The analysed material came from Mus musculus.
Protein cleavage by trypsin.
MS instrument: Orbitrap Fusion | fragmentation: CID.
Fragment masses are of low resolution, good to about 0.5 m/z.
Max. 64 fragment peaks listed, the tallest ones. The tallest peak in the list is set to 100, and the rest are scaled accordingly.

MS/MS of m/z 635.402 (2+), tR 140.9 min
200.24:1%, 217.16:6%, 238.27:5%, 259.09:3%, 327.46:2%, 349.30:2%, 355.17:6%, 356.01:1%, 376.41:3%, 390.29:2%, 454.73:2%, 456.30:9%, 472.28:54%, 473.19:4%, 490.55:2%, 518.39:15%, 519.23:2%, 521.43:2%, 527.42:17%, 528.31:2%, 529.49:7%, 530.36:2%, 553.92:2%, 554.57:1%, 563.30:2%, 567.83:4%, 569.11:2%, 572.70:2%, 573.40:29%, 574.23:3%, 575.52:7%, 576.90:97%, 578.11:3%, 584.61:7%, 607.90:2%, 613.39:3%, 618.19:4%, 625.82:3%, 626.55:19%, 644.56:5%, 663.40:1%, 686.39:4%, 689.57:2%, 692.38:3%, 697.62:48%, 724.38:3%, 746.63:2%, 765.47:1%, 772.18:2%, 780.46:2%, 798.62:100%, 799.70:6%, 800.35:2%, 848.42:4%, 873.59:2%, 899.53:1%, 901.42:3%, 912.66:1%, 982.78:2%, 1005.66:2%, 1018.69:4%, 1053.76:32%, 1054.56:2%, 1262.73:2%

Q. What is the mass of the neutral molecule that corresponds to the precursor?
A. M = (m/z − 1.00728) × 2 = 1268.789 Da.

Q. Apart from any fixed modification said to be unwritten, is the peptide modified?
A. Yes, it is modified: a TMT 6/10/11-plex tag on the N-terminus.

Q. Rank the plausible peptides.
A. {"(+229.16)-QLLLTPSAVV": "99%"}

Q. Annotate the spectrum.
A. 217.16 = y2, 472.28 = y5, 573.40 = y6, 686.39 = y7, 584.61 = b3, 697.62 = b4, 798.62 = b5, 1053.76 = b8, 626.55 = parent-H2O++, 473.19 = y5 isotope, 574.23 = y6 isotope, 1054.56 = b8 isotope

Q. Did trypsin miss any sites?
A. Zero missed sites.

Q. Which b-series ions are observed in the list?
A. b3, b4, b5 and b8.

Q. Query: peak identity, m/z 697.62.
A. m/z 697.62: b4, the first 4 residues (QLLL), charge 1+.